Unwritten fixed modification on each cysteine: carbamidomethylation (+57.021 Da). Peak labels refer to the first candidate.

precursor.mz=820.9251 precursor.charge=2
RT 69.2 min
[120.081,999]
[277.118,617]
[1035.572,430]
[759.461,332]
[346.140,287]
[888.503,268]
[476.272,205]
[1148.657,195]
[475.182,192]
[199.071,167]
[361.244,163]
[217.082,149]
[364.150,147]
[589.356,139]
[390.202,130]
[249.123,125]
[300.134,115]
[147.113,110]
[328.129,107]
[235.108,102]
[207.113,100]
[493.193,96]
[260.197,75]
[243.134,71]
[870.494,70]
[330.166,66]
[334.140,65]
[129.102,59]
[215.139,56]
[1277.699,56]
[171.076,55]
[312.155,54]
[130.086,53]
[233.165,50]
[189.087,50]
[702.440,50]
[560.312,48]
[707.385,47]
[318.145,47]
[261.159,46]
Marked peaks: 147.113 [y1 +K]; 260.197 [y2 +L]; 361.244 [y3 +T]; 476.272 [y4 +D]; 589.356 [y5 +L]; 702.440 [y6 +L]; 759.461 [y7 +G]; 888.503 [y8 +E]; 1035.572 [y9 +F]; 1148.657 [y10 +L]; 1277.699 [y11 +E]; 217.082 [b2 +ES]; 364.150 [b3 +F]; 493.193 [b4 +E]; 129.102 [y1-H2O]; 130.086 [y1-NH3]; 870.494 [y8-H2O]; 199.071 [b2-H2O]; 346.140 [b3-H2O]; 475.182 [b4-H2O]; 189.087 [a2]; 207.113 [internal-SF-CO]; 215.139 [internal-TL]; 233.165 [internal-LF-CO]; 235.108 [internal-SF]; 243.134 [internal-EL]; 249.123 [internal-FE-CO]; 261.159 [internal-LF]; 277.118 [internal-FE]; 312.155 [internal-LDT-H2O]; 330.166 [internal-LDT]; 334.140 [internal-FEG]; 390.202 [internal-FEL]; 120.081 [immonium F]
Likeliest peptide: ESFELFEGLLDTLK 0.99
Modifications: none; Formula: C76H117N15O25; Calculated monoisotopic mass: 1639.8345 Da; Backbone bonds with an ion: 12 of 13; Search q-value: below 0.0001; Organism: Aliivibrio salmonicida; Residues whose order the peaks leave open: E1-S2

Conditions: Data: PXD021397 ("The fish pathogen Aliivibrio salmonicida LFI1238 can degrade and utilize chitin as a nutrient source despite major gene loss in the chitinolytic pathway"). Derived from Aliivibrio salmonicida LFI1238. Experimental condition: strain: LFI1238; medium: minimal medium with 1% beta-chitin as sole carbon source; time: mid-exponential phase. The protease used was trypsin. Setup: Q Exactive, HCD.